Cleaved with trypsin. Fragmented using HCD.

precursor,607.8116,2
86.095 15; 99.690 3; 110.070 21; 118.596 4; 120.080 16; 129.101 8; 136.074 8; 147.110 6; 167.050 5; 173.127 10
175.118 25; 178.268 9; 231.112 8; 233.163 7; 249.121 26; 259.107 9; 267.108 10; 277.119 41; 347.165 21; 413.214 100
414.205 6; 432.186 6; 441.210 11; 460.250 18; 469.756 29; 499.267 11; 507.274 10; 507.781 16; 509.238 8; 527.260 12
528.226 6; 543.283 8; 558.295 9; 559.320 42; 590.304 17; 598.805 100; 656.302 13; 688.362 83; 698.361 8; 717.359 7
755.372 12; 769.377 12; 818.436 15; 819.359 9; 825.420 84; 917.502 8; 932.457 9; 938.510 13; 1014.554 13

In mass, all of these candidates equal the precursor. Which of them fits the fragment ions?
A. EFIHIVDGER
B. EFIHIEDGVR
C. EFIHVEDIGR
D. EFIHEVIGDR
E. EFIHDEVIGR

D (EFIHEVIGDR).

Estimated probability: 0.99
Labelled peaks:
precursor-H2O 2+	598.81
y7 2+	413.21
y7	825.42
y6	688.36
y5	559.32
b2	277.12
y8 2+	469.76
a2	249.12
y1	175.12
Imm-H	110.07
y3	347.17
y4	460.25
Imm-F	120.08
Imm-L/I	86.10
y8	938.51
b5	656.30
b6	755.37
b4	527.26
a4	499.27
int(HE)	267.11
b2-H2O	259.11